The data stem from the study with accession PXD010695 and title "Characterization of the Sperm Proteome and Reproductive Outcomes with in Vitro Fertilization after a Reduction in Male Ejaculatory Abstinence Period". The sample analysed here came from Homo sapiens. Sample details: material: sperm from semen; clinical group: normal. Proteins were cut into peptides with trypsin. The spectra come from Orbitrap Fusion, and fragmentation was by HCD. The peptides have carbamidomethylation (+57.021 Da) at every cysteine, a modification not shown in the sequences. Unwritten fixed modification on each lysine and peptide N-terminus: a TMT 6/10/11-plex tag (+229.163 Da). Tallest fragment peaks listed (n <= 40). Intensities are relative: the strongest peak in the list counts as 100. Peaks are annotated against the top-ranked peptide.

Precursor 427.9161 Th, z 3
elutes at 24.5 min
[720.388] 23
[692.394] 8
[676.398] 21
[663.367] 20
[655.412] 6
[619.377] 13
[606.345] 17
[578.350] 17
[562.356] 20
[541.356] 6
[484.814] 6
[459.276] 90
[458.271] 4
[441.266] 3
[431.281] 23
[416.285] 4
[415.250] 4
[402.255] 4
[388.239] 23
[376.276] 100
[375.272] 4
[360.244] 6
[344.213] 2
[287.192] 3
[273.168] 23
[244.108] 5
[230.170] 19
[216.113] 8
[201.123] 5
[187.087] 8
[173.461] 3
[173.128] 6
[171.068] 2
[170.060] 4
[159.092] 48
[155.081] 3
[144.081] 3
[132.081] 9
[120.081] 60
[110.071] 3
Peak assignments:
y1 376.276
y2 562.356
y3 619.377
y4 676.398
b1 287.192
b2 388.239
b3 459.276
b4 606.345
b5 663.367
b6 720.388
y2-NH3^2+ 273.168
b3-H2O 441.266
a2 360.244
a3 431.281
a4 578.350
a6 692.394
int GW-CO 216.113
int GW 244.108
imm. F 120.081
imm. W 159.092
cleaved tag 230.170
Peptide candidates:
#1 GTAFGGWK | 0.99
Molecular formula: C55[13C]8H94N12[15N]2O14
Monoisotopic mass: 1280.7283 Da
Mass error: -1.4 ppm
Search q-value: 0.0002
Source protein: Alcohol dehydrogenase class-3 (ADH5, P11766)
Organism: Homo sapiens
Stretches of unproven order: none